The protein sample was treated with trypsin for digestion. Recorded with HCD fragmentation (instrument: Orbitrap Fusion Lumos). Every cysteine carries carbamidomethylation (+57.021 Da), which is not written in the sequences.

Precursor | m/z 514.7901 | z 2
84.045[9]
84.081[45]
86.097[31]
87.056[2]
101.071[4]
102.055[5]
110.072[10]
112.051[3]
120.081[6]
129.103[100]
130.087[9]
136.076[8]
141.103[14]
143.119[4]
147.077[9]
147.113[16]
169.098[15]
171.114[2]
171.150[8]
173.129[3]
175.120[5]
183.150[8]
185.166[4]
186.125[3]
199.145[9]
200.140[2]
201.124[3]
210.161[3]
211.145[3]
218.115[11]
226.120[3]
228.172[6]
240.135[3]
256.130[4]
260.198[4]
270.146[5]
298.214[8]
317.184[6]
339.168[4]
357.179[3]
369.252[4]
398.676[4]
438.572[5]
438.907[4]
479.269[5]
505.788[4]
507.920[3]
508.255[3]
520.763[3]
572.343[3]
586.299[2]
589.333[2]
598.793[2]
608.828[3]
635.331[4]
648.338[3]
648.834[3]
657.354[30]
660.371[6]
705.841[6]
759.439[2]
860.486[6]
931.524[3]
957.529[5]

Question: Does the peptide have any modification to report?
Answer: Negative.

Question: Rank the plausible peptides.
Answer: PATVAVNAASK
Match probability: 0.99

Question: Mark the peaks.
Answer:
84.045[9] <?>
84.081[45] <K-17 immonium>
86.097[31] <?>
87.056[2] <N immonium>
101.071[4] <?>
102.055[5] <?>
110.072[10] <?>
112.051[3] <?>
120.081[6] <?>
129.103[100] <y1-18>
130.087[9] <y1-17>
136.076[8] <?>
141.103[14] <a2>
143.119[4] <?>
147.077[9] <?>
147.113[16] <y1>
169.098[15] <b2>
171.114[2] <?>
171.150[8] <?>
173.129[3] <?>
175.120[5] <?>
183.150[8] <?>
185.166[4] <?>
186.125[3] <?>
199.145[9] <?>
200.140[2] <?>
201.124[3] <?>
210.161[3] <?>
211.145[3] <?>
218.115[11] <?>
226.120[3] <?>
228.172[6] <?>
240.135[3] <?>
256.130[4] <?>
260.198[4] <?>
270.146[5] <b3>
298.214[8] <?>
317.184[6] <?>
339.168[4] <?>
357.179[3] <?>
369.252[4] <?>
398.676[4] <?>
438.572[5] <?>
438.907[4] <?>
479.269[5] <?>
505.788[4] <p-18^2>
507.920[3] <?>
508.255[3] <?>
520.763[3] <?>
572.343[3] <?>
586.299[2] <?>
589.333[2] <y6>
598.793[2] <?>
608.828[3] <?>
635.331[4] <?>
648.338[3] <?>
648.834[3] <?>
657.354[30] <?>
660.371[6] <y7>
705.841[6] <?>
759.439[2] <y8>
860.486[6] <y9>
931.524[3] <y10>
957.529[5] <?>

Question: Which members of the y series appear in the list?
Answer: y1, y6, y7, y8, y9 and y10.